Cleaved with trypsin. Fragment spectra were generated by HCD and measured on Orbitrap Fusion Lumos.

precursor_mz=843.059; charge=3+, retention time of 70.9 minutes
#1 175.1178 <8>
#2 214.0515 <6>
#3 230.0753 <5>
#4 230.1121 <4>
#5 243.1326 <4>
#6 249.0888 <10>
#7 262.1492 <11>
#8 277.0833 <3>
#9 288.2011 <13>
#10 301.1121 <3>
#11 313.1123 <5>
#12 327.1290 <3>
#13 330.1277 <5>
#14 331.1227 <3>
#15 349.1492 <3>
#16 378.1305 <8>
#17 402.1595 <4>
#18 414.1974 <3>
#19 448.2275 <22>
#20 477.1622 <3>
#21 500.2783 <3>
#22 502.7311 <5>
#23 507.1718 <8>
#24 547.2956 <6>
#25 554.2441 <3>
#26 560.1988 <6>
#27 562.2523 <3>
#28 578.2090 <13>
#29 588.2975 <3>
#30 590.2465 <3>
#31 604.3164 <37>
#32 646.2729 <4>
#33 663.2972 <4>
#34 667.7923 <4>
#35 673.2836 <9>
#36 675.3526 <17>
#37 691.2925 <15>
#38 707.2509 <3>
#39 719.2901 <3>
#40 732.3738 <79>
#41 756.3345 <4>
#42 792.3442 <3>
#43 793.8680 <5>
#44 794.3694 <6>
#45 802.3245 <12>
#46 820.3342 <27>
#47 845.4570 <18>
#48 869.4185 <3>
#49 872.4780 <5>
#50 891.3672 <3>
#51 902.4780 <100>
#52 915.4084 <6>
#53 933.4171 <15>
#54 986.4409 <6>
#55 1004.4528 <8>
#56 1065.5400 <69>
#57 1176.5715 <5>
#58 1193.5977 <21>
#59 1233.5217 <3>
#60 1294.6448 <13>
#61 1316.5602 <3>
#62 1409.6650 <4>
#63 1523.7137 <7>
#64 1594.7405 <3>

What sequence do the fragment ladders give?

With m/z 843.059 and charge 3+, the precursor has a neutral mass of 2526.155 Da.

y series (read from the C-terminus; start 19.018, water plus a proton):
y1 175.1178: +156.1000 = R
y2 262.1492: +87.0314 = S
y3 448.2275: +186.0783 = W
y4 547.2956: +99.0681 = V
y5 604.3164: +57.0208 = G
y6 675.3526: +71.0362 = A
y7 732.3738: +57.0212 = G
y8 845.4570: +113.0832 = L/I
y9 902.4780: +57.0210 = G
y10 1065.5400: +163.0620 = Y
y11 1193.5977: +128.0577 = Q
y12 1294.6448: +101.0471 = T
y13 1409.6650: +115.0202 = D
y14 1523.7137: +114.0487 = N
y15 1594.7405: +71.0268 = A
How far from the last y ion to MH+? 932.42 = a gap, left open

The b series goes from the N-terminus, and its starting value is a proton (1.007):
b2 249.0888: +248.0815 = perhaps M(+15.99) + T (order unknown)
b3 378.1305: +129.0417 = E
b4 507.1718: +129.0413 = E
b5 578.2090: +71.0372 = A
b6 691.2925: +113.0835 = L/I
b7 820.3342: +129.0417 = E
b8 933.4171: +113.0829 = L/I
b9 1004.4528: +71.0357 = A
b11 1233.5217: +229.0689 = perhaps D + N (order unknown)

Reading, N- to C-terminus: [gap 248.0815]EEALELANDTQYGLGAGVWSR (unresolved stretches are given as masses). I and L are not distinguished.

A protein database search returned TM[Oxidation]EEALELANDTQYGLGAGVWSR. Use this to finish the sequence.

248.0815: TM[Oxidation], 248.083 by calculation
Its calculated mass is 2526.170 Da, and the precursor gives 2526.155.

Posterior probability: 99%
Matched peaks: 175.1178 (y1); 230.0753 (int(ND)); 230.1121 (int(TQ)); 243.1326 (int(LE)); 249.0888 (b2); 262.1492 (y2); 277.0833 (int(M[Oxidation]E)); 301.1121 (int(AND)); 313.1123 (int(NDT-18)); 330.1277 (int(EEA)); 331.1227 (int(NDT)); 349.1492 (int(QYG)); 378.1305 (b3); 402.1595 (int(ANDT)); 414.1974 (int(LAND)); 448.2275 (y3); 477.1622 (int(M[Oxidation]EEA)); 507.1718 (b4); 547.2956 (y4); 560.1988 (b5-18); 578.2090 (b5); 588.2975 (y11-18^2); 604.3164 (y5); 663.2972 (a6); 673.2836 (b6-18); 675.3526 (y6); 691.2925 (b6); 732.3738 (y7); 756.3345 (b7-64); 792.3442 (a7); 802.3245 (b7-18); 820.3342 (b7); 845.4570 (y8); 869.4185 (b8-64); 902.4780 (y9); 915.4084 (b8-18); 933.4171 (b8); 986.4409 (b9-18); 1004.4528 (b9); 1065.5400 (y10); 1176.5715 (y11-17); 1193.5977 (y11); 1233.5217 (b11); 1294.6448 (y12); 1316.5602 (b12-18); 1409.6650 (y13); 1523.7137 (y14); 1594.7405 (y15)